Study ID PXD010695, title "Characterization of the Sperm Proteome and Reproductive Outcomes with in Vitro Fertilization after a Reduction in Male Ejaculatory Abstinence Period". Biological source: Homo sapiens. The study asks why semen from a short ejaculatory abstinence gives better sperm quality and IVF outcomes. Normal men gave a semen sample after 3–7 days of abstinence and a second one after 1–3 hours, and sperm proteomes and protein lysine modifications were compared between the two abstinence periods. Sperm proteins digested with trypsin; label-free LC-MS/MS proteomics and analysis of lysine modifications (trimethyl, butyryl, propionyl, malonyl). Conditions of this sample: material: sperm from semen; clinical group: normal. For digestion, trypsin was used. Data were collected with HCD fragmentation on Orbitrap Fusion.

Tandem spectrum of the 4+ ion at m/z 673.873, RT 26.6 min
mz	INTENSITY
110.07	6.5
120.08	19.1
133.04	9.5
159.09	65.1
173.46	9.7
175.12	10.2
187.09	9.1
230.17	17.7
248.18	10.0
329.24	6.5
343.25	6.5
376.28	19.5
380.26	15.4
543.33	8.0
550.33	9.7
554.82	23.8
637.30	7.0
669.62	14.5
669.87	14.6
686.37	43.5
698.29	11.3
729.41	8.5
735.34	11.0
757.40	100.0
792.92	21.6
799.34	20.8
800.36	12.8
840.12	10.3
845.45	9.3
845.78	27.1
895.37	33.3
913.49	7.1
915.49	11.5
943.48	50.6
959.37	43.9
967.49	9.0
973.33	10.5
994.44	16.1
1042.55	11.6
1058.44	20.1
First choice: [TMT6plex]-YDEYVNVK[TMT6plex]DFSDK[TMT6plex]INR
Estimated confidence: 0.90
Modified residues: a TMT 6/10/11-plex tag on the N-terminus, a TMT 6/10/11-plex tag on K8 and a TMT 6/10/11-plex tag on K13
Elemental formula: C113[13C]12H193N26[15N]3O36
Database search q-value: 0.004
Source protein: Programmed cell death 6-interacting protein (PDCD6IP, Q8WUM4)
Position in protein: 291-306
Precursor neutral mass: 2691.463 Da
Identified fragments:
ion	m/z
F immonium	120.08
y1+	175.12
intact tag	230.17
y4++	380.26
y7++	554.82
b3+	637.30
p-NH3++++	669.62
p-NH3++++ 13C	669.87
b9++	792.92
b15+++	840.12
b12++	967.49